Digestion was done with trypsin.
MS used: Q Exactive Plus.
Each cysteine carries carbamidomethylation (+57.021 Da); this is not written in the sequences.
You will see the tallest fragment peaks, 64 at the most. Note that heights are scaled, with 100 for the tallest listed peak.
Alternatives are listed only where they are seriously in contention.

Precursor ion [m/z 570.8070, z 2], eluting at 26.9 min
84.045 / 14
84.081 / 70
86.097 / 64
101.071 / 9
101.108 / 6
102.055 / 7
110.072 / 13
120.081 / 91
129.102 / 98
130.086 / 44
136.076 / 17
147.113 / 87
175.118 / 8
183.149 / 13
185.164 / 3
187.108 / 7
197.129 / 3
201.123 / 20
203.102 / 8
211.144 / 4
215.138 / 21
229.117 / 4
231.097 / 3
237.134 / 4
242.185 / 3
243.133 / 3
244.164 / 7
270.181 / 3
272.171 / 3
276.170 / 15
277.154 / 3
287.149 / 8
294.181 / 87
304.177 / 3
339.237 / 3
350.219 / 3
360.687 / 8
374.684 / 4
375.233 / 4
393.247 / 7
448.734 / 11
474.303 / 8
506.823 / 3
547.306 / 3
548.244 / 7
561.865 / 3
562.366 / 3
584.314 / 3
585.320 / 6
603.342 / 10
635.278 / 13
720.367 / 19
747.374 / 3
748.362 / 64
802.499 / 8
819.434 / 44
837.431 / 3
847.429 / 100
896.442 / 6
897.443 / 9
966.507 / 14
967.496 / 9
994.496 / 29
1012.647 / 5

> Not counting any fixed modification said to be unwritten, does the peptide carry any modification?
None to report.

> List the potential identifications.
FRDESLVFK [99%]

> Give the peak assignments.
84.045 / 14 immonium E-18
84.081 / 70 immonium K-17
86.097 / 64 immonium L/I
101.071 / 9 ?
101.108 / 6 immonium K
102.055 / 7 immonium E
110.072 / 13 ?
120.081 / 91 immonium F
129.102 / 98 y(1)-18
130.086 / 44 y(1)-17
136.076 / 17 ?
147.113 / 87 y(1)
175.118 / 8 ?
183.149 / 13 ?
185.164 / 3 ?
187.108 / 7 ?
197.129 / 3 ?
201.123 / 20 internal SL
203.102 / 8 ?
211.144 / 4 ?
215.138 / 21 ?
229.117 / 4 ?
231.097 / 3 ?
237.134 / 4 ?
242.185 / 3 ?
243.133 / 3 ?
244.164 / 7 ?
270.181 / 3 ?
272.171 / 3 ?
276.170 / 15 y(2)-18
277.154 / 3 y(2)-17
287.149 / 8 b(2)-17
294.181 / 87 y(2)
304.177 / 3 b(2)
339.237 / 3 ?
350.219 / 3 ?
360.687 / 8 ?
374.684 / 4 b(6)(2+)
375.233 / 4 ?
393.247 / 7 y(3)
448.734 / 11 ?
474.303 / 8 ?
506.823 / 3 ?
547.306 / 3 ?
548.244 / 7 b(4)
561.865 / 3 ?
562.366 / 3 ?
584.314 / 3 ?
585.320 / 6 ?
603.342 / 10 ?
635.278 / 13 b(5)
720.367 / 19 a(6)
747.374 / 3 ?
748.362 / 64 b(6)
802.499 / 8 ?
819.434 / 44 a(7)
837.431 / 3 y(7)
847.429 / 100 b(7)
896.442 / 6 ?
897.443 / 9 ?
966.507 / 14 a(8)
967.496 / 9 ?
994.496 / 29 b(8)
1012.647 / 5 ?